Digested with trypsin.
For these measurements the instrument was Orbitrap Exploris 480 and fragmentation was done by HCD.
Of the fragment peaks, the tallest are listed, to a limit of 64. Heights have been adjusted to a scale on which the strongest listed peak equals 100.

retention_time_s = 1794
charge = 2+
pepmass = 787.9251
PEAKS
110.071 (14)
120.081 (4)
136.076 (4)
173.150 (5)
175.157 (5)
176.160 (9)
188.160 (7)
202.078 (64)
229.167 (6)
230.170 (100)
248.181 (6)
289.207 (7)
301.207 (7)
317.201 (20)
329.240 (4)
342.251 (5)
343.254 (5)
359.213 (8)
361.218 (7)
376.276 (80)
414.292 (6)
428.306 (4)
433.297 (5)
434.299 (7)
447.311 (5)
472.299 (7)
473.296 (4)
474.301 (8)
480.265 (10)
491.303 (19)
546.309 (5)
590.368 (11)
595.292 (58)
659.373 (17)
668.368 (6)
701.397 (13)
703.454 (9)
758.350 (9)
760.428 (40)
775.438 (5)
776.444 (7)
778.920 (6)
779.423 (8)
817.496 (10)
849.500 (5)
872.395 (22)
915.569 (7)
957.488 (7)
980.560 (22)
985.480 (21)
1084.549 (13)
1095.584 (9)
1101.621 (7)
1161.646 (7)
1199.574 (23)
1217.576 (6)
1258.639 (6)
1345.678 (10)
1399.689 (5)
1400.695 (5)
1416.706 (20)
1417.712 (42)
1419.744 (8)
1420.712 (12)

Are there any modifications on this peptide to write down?
Yes, it bears a TMT 6/10/11-plex tag on the N-terminus and a TMT 6/10/11-plex tag on K9.

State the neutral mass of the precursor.
1573.836 Da = 2 × (m/z − 1.00728).

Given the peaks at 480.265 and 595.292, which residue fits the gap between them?
The difference is 115.027, which corresponds to aspartate (D), residue mass 115.027.

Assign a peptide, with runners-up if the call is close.
[+229.1629]-SYDYNLVDK[+229.1629] [0.99]

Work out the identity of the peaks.
tag ion: 230.170
y1: 376.276
b3: 595.292
b8: 1199.574
b5: 872.395
y6: 980.560
b6: 985.480
b1: 317.201
y2: 491.303
b7: 1084.549
y3: 590.368
y5: 817.496
b2: 480.265
b4: 758.350
y7: 1095.584
y4: 703.454
prec-H2O²⁺ 13C: 779.423
a6: 957.488
a1: 289.207
prec-H2O²⁺: 778.920
y8: 1258.639
imm. Y: 136.076
y2-H2O: 473.296

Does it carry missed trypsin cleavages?
The peptide contains none.

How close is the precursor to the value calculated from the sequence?
Expected m/z 787.9270; deviation -2.4 ppm.